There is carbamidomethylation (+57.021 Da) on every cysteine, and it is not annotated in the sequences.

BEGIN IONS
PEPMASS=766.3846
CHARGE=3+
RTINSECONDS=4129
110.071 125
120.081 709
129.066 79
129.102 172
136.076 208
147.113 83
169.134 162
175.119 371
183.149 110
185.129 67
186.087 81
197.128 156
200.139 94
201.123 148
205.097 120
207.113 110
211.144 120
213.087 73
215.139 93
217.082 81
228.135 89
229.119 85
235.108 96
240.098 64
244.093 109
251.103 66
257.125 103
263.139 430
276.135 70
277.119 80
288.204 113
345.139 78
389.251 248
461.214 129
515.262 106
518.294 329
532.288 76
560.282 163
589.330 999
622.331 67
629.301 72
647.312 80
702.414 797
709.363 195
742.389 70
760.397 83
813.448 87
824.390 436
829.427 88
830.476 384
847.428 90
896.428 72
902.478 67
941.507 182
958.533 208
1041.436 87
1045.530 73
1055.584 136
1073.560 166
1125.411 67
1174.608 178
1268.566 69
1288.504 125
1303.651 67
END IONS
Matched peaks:
175.119	y1 +R
288.204	y2 +I
389.251	y3 +T
518.294	y4 +E
589.330	y5 +A
702.414	y6 +L
830.476	y7 +Q
958.533	y8 +Q
1073.560	y9 +D
1174.608	y10 +T
1303.651	y11 +E
205.097	b2 +FG
276.135	b3 +A
461.214	b5 +GQ
560.282	b6 +V
647.312	b7 +S
760.397	b8 +L
847.428	b9 +S
813.448	y7-NH3
941.507	y8-NH3
629.301	b7-H2O
742.389	b8-H2O
829.427	b9-H2O
532.288	a6
129.066	internal-GA
185.129	internal-LA
186.087	internal-GQ
197.128	internal-TI-H2O
200.139	internal-QV-CO
201.123	internal-SL
207.113	internal-SF-CO
215.139	internal-TI
217.082	internal-TD
228.135	internal-QV
235.108	internal-SF
244.093	internal-DQ
257.125	internal-QQ
277.119	internal-FE
345.139	internal-TDQ
120.081	imm F
Ranked matches: {"FGAGQVSLSFETDQQLAETIR": "near certain, 99%"}
Molecular formula: C100H157N27O35; Calculated mass: 2296.1335 Da; Error: -0.7 ppm; Intensity explained: 70%; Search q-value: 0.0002; Observed mass: 2296.132 Da

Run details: Species of origin: Dehalobacter restrictus. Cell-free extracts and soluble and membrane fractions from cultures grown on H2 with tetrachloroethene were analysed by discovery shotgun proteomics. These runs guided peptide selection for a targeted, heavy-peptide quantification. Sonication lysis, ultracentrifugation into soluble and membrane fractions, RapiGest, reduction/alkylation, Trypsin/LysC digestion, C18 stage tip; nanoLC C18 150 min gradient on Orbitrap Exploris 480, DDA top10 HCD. Proteins were subjected to digestion with trypsin. MS2 spectra: HCD, acquired on Orbitrap Exploris 480.